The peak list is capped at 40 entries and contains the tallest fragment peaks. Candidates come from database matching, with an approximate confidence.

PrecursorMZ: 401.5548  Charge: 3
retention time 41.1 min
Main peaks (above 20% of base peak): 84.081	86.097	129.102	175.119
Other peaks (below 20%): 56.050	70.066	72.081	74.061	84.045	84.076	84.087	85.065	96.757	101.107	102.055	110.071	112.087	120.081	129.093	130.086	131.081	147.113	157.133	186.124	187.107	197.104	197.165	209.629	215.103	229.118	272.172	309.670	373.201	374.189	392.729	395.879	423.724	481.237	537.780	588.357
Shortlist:
1) KIDVEAESRR	0.99
Modifications: none
Molecular formula: C49H87N17O18
Intensity explained: 70%
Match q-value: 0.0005
Protein: Myb-like domain-containing protein (TRIADDRAFT_51630, B3RK55)
Position in protein: 186-195
Measured neutral mass: 1201.643 Da
Order not shown by the fragments: A6-E7, S8-R9
Interpreted peaks:
- 72.08: immonium V
- 84.05: immonium E-H2O
- 84.08: immonium K-NH3
- 86.10: immonium L/I
- 101.11: a1
- 102.06: immonium E
- 112.09: immonium R-NH3
- 175.12: y1
- 209.63: y3²⁺
- 309.67: y5²⁺
- 374.19: y6²⁺
- 395.88: p-NH3³⁺
- 423.72: y7²⁺
- 481.24: y8²⁺
- 537.78: y9²⁺

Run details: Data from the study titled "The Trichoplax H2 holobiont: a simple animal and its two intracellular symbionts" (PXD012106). The sample comes from Trichoplax sp. H2. Metaproteomics of whole Trichoplax H2 animals hosting two intracellular bacterial symbionts. Pooled samples of 10 or 30 individuals were analysed to characterise symbiont physiology. No experimental contrast between conditions is designed. Conditions of this sample: material: whole animals. Digest: trypsin. Fragmentation: HCD; instrument: Q Exactive.